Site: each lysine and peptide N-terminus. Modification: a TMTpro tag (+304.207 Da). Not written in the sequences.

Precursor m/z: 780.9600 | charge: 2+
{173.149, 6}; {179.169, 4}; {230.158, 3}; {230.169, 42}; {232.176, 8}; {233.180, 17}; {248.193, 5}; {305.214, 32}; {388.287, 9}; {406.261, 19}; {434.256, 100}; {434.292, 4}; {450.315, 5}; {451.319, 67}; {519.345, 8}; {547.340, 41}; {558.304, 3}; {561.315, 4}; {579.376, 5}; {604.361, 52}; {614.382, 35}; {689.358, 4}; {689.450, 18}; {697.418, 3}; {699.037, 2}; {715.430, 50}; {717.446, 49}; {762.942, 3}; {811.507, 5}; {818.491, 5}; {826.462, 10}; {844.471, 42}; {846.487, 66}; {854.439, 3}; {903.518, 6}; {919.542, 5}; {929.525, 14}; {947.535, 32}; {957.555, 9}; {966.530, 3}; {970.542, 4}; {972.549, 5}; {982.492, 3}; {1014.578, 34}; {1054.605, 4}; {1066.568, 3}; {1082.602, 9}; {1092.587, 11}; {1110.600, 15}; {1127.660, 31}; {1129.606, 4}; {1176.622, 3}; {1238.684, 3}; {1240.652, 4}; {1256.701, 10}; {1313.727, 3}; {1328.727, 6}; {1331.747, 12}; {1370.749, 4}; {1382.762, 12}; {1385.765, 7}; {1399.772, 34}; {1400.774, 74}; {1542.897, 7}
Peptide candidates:
1) ELGLETYK: toss-up
2) ELGIETYK: toss-up
Precursor neutral mass: 1559.905 Da
Marked peaks for the leading candidate:
451.319 → y(1) +K
614.382 → y(2) +Y
715.430 → y(3) +T
844.471 → y(4) +E
957.555 → y(5) +L
1014.578 → y(6) +G
1127.660 → y(7) +L
434.256 → b(1) +E
547.340 → b(2) +L
604.361 → b(3) +G
717.446 → b(4) +L
846.487 → b(5) +E
947.535 → b(6) +T
1110.600 → b(7) +Y
434.292 → y(1)-NH3
697.418 → y(3)-H2O
826.462 → y(4)-H2O
929.525 → b(6)-H2O
1092.587 → b(7)-H2O
406.261 → a(1)
519.345 → a(2)
689.450 → a(4)
818.491 → a(5)
919.542 → a(6)
1082.602 → a(7)
305.214 → whole tag

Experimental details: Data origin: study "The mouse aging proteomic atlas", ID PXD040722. In terms of species, the sample is from Mus musculus. The sample: strain: C57BL/6J; genotype: wild type; mixed in run: ages 6, 15, 24 and 30 months. enzyme=trypsin. Instrument for these spectra: Orbitrap Fusion Lumos.